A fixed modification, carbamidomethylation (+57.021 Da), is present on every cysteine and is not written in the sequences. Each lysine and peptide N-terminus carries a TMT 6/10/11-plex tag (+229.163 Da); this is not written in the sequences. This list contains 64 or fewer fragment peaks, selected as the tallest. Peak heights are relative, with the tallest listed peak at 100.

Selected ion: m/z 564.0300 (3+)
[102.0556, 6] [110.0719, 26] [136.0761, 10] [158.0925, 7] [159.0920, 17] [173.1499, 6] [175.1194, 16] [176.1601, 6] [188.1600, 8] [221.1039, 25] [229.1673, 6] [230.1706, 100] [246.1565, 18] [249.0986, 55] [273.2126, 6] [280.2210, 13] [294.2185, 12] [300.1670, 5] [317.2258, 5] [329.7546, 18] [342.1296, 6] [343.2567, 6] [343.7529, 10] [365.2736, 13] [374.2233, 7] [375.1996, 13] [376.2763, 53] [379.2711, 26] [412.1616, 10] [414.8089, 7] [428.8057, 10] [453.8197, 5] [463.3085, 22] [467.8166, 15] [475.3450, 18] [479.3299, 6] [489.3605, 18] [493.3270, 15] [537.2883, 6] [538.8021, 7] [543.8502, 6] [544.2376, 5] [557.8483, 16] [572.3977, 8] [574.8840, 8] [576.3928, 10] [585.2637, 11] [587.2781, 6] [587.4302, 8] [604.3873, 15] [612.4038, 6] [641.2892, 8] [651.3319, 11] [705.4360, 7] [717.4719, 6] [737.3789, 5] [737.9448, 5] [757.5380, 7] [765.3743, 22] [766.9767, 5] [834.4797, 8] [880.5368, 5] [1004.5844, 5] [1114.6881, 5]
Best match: KVAVEELSK
Reliability: secure, 99%
Close rivals: nothing close
Mods: only the fixed ones | Precursor mass error: +2.2 ppm | Matched intensity: 38% | Source protein: Ribosyldihydronicotinamide dehydrogenase [quinone] (Nqo2, Q9JI75) | Position in protein: 24-32 | Protein's organism: Mus musculus | Observed mass: 1689.068 Da | Residues whose order the peaks leave open: none
Matched peaks: 230.1706: tag ion, 376.2763: y1+, 379.2711: b3++, 463.3085: y2+, 557.8483: b6++, 493.3270: b5++, 294.2185: b1++, 428.8057: b4++, 343.7529: b2++, 576.3928: y3+, 834.4797: y5+, 587.4302: b1+, 757.5380: b3+, 705.4360: y4+, 102.0556: immonium E, 1004.5844: y7+, 1114.6881: b6+
Further peaks fit a co-eluting peptide: GSYNNIVVHVK (3+), giving 374.2233: b2+, 475.3450: y2+, 537.2883: b3+, 612.4038: y3+, 651.3319: b4+, 765.3743: b5+

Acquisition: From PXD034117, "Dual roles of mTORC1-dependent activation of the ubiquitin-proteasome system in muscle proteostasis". The sample was prepared from Mus musculus. Sample conditions: material: skeletal muscle. Digestion: trypsin. Measured on Q Exactive HF.